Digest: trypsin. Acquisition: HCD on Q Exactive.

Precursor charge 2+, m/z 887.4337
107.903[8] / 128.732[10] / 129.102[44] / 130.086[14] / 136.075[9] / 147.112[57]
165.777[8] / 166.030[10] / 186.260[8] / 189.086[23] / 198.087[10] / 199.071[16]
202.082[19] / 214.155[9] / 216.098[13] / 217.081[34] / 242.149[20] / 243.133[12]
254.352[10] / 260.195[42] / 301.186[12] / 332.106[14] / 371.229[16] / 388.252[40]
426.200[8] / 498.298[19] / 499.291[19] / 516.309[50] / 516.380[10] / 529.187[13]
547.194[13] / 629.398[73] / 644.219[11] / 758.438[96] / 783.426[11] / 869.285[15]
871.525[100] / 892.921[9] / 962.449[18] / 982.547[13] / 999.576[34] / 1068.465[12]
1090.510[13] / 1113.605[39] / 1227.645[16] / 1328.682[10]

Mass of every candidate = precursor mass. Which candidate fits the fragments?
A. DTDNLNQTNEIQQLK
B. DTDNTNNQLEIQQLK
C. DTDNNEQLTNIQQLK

Option B.

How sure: very strong
Annotated peaks:
ion	m/z
y7	871.525
y6	758.438
y5	629.398
y1	147.112
y4	516.309
y1-H2O	129.102
y2	260.195
y3	388.252
y9	1113.605
b2	217.081
y8	999.576
a2	189.086
int(QL)	242.149
y4-NH3	499.291
y4-H2O	498.298
y10	1227.645
b2-H2O	199.071
y3-NH3	371.229
b3	332.106
y1-NH3	130.086
b5	547.194
int(NT)	216.098
b5-H2O	529.187
y8-NH3	982.547
int(LE)	243.133
b6-NH3	644.219
y11	1328.682
int(NT-H2O)	198.087
int(QL-CO)	214.155